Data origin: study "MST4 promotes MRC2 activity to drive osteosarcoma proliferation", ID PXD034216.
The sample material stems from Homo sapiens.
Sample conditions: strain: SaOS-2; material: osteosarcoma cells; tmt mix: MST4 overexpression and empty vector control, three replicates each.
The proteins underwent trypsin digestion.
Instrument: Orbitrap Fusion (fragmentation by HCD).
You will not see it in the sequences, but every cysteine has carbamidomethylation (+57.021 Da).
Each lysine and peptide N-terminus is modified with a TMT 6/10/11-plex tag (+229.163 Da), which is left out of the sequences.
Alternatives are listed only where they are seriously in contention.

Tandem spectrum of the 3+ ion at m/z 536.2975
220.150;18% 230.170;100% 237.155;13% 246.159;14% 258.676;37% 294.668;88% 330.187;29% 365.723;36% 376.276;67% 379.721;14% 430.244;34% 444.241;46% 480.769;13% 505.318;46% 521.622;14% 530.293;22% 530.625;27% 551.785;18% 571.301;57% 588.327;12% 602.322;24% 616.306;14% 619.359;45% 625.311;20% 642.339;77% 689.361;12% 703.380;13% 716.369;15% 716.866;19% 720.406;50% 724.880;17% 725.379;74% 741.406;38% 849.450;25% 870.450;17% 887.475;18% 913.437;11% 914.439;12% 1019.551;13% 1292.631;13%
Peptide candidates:
1. SRDAVETNEK (prob. 0.99)
Theoretical neutral mass: 1605.8728 Da
Explained intensity: 69%
Backbone bonds with an ion: 8 of 9
From protein: TATA-binding protein-associated factor 172 (BTAF1, O14981)
Protein's organism: Homo sapiens
Order not fixed by the main ion series: S1-R2
Annotation:
376.28 y1
505.32 y2
619.36 y3
720.41 y4
849.45 y5
1019.55 y7
237.16 b2++
588.33 b3
294.67 b3++
330.19 b4++
379.72 b5++
887.48 b6
444.24 b6++
551.79 b8++
616.31 b9++
703.38 y4-NH3
571.30 b3-NH3
642.34 b4-NH3
741.41 b5-NH3
870.45 b6-NH3
530.29 precursor-H2O+++
530.63 precursor-NH3+++
230.17 cleaved tag